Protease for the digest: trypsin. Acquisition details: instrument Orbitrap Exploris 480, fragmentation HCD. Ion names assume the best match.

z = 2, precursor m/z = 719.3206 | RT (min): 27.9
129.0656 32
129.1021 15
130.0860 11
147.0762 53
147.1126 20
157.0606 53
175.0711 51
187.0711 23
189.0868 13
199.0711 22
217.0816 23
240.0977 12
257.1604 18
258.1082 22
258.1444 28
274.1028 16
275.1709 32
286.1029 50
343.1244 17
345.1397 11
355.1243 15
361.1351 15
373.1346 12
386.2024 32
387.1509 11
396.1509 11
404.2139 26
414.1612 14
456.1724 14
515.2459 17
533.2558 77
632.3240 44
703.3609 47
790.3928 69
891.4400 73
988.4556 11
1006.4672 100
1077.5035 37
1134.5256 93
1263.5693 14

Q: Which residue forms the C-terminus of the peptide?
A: Lysine (K)

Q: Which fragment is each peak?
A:
m/z 129.0656: int GA
m/z 129.1021: y1-H2O
m/z 130.0860: y1-NH3
m/z 147.0762: a2
m/z 147.1126: y1
m/z 157.0606: b2-H2O
m/z 175.0711: b2
m/z 187.0711: int EG
m/z 189.0868: int TS
m/z 199.0711: int SE-H2O
m/z 217.0816: int SE
m/z 240.0977: int EQ-H2O
m/z 257.1604: y2-H2O
m/z 258.1082: int EQ
m/z 258.1444: y2-NH3
m/z 274.1028: int SEG
m/z 275.1709: y2
m/z 286.1029: b3-H2O
m/z 343.1244: b4-H2O
m/z 345.1397: int SEGA
m/z 361.1351: b4
m/z 373.1346: int EGAD
m/z 386.2024: y3-H2O
m/z 387.1509: int EEQ
m/z 404.2139: y3
m/z 414.1612: b5-H2O
m/z 515.2459: y4-H2O
m/z 533.2558: y4
m/z 632.3240: y5
m/z 703.3609: y6
m/z 790.3928: y7
m/z 891.4400: y8
m/z 988.4556: y9-H2O
m/z 1006.4672: y9
m/z 1077.5035: y10
m/z 1134.5256: y11
m/z 1263.5693: y12

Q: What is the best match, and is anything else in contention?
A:
#1 SSEGADTSAVEEQK [secure]

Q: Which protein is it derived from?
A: DUF7932 domain-containing protein (AXG93_2035s1110, A0A176VP88), residues 4 to 17; number of other genes with the same peptide: 1.

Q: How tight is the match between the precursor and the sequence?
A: Compared with the calculated m/z (719.3206), the error amounts to 0.0 ppm.